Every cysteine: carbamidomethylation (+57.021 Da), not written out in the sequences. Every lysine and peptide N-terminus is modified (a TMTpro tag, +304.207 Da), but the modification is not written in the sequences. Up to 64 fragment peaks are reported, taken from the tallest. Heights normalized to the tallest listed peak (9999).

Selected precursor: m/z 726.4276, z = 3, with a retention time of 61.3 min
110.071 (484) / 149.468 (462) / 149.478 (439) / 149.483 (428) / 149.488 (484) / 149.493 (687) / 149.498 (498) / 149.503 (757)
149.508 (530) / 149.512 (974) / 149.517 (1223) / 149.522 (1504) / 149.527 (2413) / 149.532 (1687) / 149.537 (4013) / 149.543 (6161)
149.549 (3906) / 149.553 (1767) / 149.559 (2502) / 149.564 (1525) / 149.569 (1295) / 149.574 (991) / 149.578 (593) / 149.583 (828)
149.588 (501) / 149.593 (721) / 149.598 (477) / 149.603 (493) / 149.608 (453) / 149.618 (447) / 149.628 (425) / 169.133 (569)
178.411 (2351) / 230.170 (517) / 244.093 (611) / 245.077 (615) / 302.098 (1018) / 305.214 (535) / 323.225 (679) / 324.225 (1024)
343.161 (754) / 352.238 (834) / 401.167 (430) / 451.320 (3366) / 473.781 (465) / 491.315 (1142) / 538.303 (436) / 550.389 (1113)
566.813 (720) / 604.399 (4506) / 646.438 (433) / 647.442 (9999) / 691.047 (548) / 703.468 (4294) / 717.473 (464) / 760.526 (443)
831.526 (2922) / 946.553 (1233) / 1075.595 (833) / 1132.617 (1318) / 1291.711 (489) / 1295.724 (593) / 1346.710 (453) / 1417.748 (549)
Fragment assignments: [(451.320, "y1"), (550.389, "y2"), (647.442, "y3"), (324.225, "y3++"), (760.526, "y4"), (491.315, "b2"), (604.399, "b3"), (703.468, "b4"), (831.526, "b5"), (946.553, "b6"), (1075.595, "b7"), (1132.617, "b8"), (1346.710, "b10"), (1417.748, "b11"), (302.098, "DEG internal"), (343.161, "VQD internal"), (401.167, "DEGV internal"), (305.214, "tag ion")]
Peptide matches:
* SVIVQDEGVDAIPVK (99%)
Modifications: only the fixed ones | Molecular formula: C85[13C]14H167N19[15N]4O30 | Error: +0.4 ppm | Backbone bonds with an ion: 12 of 14 | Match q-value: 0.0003 | Protein: Plexin-B2 (PLXNB2, O15031) | Position in protein: 1466-1480 | Observed mass: 2176.261 Da | Residues the ladder does not order: S1-V2, V9-D10

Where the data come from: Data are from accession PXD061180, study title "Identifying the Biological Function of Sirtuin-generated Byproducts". Species: Homo sapiens. Experimental condition: strain: HCT116; material: cell lysate; extract: soluble fraction after 48-58 °C heat gradient; multiplexed treatments: water control, O-acetyl-ADP-ribose, ADP-ribose, nicotinamide, NAD, AMP (1 mM each). Protease for the digest: trypsin. The peptide ions were fragmented by HCD; the mass spectrometer was Orbitrap Fusion Lumos.